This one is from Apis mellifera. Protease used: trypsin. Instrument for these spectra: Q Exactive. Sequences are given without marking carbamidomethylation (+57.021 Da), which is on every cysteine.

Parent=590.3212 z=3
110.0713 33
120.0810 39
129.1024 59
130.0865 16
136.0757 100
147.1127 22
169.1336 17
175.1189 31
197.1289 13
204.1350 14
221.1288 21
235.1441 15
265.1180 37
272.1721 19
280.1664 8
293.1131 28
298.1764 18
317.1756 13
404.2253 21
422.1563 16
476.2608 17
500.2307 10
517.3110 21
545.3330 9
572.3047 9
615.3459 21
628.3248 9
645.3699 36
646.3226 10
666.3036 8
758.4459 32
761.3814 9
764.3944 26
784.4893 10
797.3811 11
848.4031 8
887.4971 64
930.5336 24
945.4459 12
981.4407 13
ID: YVNPTAPPVEGVIDIGK
Conf.: 90%
Modifications: none; Formula: C81H129N19O25; Mass error: +0.6 ppm; Explained intensity: 27%; Backbone bonds with an ion: 4 of 16; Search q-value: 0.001
Annotation:
110.0713 33 = none
120.0810 39 = none
129.1024 59 = y1-H2O
130.0865 16 = y1-NH3
136.0757 100 = immonium Y
147.1127 22 = y1
169.1336 17 = none
175.1189 31 = none
197.1289 13 = none
204.1350 14 = y2
221.1288 21 = none
235.1441 15 = a2
265.1180 37 = none
272.1721 19 = none
280.1664 8 = none
293.1131 28 = none
298.1764 18 = none
317.1756 13 = none
404.2253 21 = none
422.1563 16 = none
476.2608 17 = none
500.2307 10 = none
517.3110 21 = none
545.3330 9 = y5
572.3047 9 = none
615.3459 21 = none
628.3248 9 = none
645.3699 36 = none
646.3226 10 = b6
666.3036 8 = none
758.4459 32 = none
761.3814 9 = none
764.3944 26 = none
784.4893 10 = none
797.3811 11 = none
848.4031 8 = none
887.4971 64 = none
930.5336 24 = none
945.4459 12 = none
981.4407 13 = none